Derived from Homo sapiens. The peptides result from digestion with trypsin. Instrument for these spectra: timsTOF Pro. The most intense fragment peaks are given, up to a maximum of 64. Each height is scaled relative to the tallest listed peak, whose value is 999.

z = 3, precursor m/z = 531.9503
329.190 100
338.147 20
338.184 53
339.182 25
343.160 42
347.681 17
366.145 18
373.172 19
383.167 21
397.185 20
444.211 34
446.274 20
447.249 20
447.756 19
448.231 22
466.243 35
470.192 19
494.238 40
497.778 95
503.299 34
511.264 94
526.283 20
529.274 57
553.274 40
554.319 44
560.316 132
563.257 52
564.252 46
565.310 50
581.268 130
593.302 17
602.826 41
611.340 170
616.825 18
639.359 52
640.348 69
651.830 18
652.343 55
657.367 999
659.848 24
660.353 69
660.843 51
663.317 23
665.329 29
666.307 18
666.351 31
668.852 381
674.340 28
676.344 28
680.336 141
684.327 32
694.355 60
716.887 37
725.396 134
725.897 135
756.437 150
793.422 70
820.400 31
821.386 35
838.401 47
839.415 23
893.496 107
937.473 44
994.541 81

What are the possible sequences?
GSLDNITHVPGGGNKK
ID confidence: 99%

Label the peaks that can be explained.
446.274 → y_4
503.299 → y_5
560.316 → y_6
657.367 → y_7
329.190 → y_7^2
756.437 → y_8
893.496 → y_9
447.249 → y_9^2
994.541 → y_10
497.778 → y_10^2
554.319 → y_11^2
611.340 → y_12^2
668.852 → y_13^2
725.396 → y_14^2
373.172 → b_4
838.401 → b_8
937.473 → b_9
640.348 → y_7-NH3
602.826 → y_12-NH3^2
659.848 → y_13-H2O^2
716.887 → y_14-NH3^2
470.192 → b_5-NH3
684.327 → b_7-NH3
820.400 → b_8-H2O
821.386 → b_8-NH3
338.184 → internal-THV
343.160 → internal-LDN
383.167 → internal-PGGGN
444.211 → internal-DNIT
466.243 → internal-NITH
511.264 → internal-PGGGNK
725.897 → y_14^2 iso1

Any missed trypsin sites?
After K15; 1 in total.

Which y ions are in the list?
y4, y5, y6, y7, y8, y9, y10, y11, y12, y13 and y14.